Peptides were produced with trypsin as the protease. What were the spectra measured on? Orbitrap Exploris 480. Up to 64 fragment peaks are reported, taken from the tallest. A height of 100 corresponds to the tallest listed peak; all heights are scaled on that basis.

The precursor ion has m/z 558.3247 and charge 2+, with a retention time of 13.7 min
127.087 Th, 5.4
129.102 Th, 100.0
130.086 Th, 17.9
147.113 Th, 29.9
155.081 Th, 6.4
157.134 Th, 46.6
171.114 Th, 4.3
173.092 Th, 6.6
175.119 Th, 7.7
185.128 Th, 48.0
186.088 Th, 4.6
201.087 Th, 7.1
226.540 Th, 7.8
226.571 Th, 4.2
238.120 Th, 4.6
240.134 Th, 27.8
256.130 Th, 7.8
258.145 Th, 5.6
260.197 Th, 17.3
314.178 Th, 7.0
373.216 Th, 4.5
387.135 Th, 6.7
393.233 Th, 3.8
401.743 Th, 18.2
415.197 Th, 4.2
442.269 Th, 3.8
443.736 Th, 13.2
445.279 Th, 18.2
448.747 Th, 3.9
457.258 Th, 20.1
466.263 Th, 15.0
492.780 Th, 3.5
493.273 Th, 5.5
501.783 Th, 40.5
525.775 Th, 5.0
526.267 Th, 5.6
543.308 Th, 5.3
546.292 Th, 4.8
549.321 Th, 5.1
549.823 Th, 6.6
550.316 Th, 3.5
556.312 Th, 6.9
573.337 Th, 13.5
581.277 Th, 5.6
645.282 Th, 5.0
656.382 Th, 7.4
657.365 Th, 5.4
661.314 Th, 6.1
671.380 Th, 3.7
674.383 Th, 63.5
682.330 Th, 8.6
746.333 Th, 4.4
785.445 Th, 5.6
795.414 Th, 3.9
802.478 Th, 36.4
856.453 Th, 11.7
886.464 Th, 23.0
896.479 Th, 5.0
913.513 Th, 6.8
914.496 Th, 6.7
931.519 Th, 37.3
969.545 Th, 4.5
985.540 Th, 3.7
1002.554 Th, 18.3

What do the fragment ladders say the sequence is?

The precursor ion (m/z 558.3247, charge 2+) has a neutral mass of 1114.635 Da.

y ladder (C-terminus first), start = water + proton (19.018):
y1 147.113: +128.095 = K
y2 260.197: +113.084 = L/I
y4 445.279: +185.082 = a gap, perhaps A + N, or G + Q
y5 573.337: +128.058 = Q
y6 674.383: +101.046 = T
y7 802.478: +128.095 = K
y8 931.519: +129.041 = E
y9 1002.554: +71.035 = A
Remaining mass between the last y ion and MH+: 113.09 = L/I

b series | from N-terminus | start H+ (1.007):
b2 185.128: +184.121 = a gap, perhaps A + L/I
b4 442.269: +257.141 = a gap, perhaps E + K, or R + T
b5 543.308: +101.039 = T
b? 856.453: +313.145 = a gap that this step does not resolve
b? 969.545: +113.092 = L/I
Going from the last b ion to the whole peptide (MH+ minus water): 128.09 = K

These steps get as far as LAEKTQ(185.082 Da)LK, leaving the gaps open. Read L as L or I.

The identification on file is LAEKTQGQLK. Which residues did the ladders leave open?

The gap of 185.082 is GQ, calculated 185.080.
Its calculated mass is 1114.635 Da, and the precursor gives 1114.635.

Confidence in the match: 0.99
Marked peaks: 129.10 (y1-H2O); 130.09 (y1-NH3); 147.11 (y1); 157.13 (a2); 173.09 (int(AE-CO)); 185.13 (b2); 186.09 (int(QG)); 201.09 (int(AE)); 240.13 (int(EK-H2O)); 258.15 (int(EK)); 260.20 (y2); 393.23 (y7-NH3²⁺); 401.74 (y7²⁺); 415.20 (int(TQGQ)); 442.27 (b4); 445.28 (y4); 457.26 (y8-H2O²⁺); 466.26 (y8²⁺); 492.78 (y9-H2O²⁺); 493.27 (y9-NH3²⁺); 501.78 (y9²⁺); 543.31 (b5); 549.32 (precursor-H2O²⁺); 549.82 (precursor-H2O²⁺+i); 556.31 (y5-NH3); 573.34 (y5); 674.38 (y6); 785.45 (y7-NH3); 802.48 (y7); 856.45 (b8); 913.51 (y8-H2O); 914.50 (y8-NH3); 931.52 (y8); 969.55 (b9); 985.54 (y9-NH3); 1002.55 (y9)